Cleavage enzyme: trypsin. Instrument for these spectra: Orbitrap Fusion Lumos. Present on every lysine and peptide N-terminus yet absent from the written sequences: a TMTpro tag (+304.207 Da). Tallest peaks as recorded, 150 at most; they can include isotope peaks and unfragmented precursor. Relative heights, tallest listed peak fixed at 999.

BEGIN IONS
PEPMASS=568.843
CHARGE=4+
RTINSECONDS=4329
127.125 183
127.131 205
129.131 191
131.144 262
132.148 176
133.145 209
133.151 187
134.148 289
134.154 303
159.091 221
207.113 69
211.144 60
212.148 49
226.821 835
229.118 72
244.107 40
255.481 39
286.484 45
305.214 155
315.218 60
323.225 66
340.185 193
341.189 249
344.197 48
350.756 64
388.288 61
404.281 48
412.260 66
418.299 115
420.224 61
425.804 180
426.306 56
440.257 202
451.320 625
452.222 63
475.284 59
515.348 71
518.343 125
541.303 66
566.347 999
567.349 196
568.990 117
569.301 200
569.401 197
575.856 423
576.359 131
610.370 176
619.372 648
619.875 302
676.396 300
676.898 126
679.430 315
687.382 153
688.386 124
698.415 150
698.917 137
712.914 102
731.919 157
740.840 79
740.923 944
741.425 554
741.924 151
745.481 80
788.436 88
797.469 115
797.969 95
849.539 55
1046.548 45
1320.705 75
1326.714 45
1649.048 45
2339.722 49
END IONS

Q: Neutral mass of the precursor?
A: Applying (m/z − 1.00728) × 4 yields 2271.343 Da.

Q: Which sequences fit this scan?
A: IKGQDSWGLIDK
Confidence: very high

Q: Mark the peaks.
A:
- y2, 566.347
- b8^2+, 740.923
- b6^2+, 619.372
- y1, 451.320
- b8^2+ isotope, 741.425
- b5^2+, 575.856
- y3, 679.430
- reporter, 134.154
- b6^2+ isotope, 619.875
- reporter, 134.148
- reporter, 131.144
- immonium W, 159.091
- reporter, 133.145
- reporter, 127.131
- y2 isotope, 567.349
- reporter, 129.131
- reporter, 133.151
- reporter, 127.125
- b2^2+, 425.804
- b6-H2O^2+, 610.370
- reporter, 132.148
- b8-H2O^2+, 731.919
- intact tag, 305.214
- b8^2+ 2nd isotope, 741.924
- b5^2+ isotope, 576.359
- b4^2+, 518.343
- b1, 418.299
- b9^2+, 797.469
- b9^2+ isotope, 797.969
- internal ID, 229.118
- b2^2+ isotope, 426.306
- y5, 849.539
- internal WG, 244.107

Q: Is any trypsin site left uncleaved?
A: Yes; the enzyme missed 1, after K2.

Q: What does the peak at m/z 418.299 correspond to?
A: The m/z 418.299 peak is b1, meaning the first residue (I), charge 1+.

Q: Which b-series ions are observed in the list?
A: b1, b2, b4, b5, b6, b8 and b9.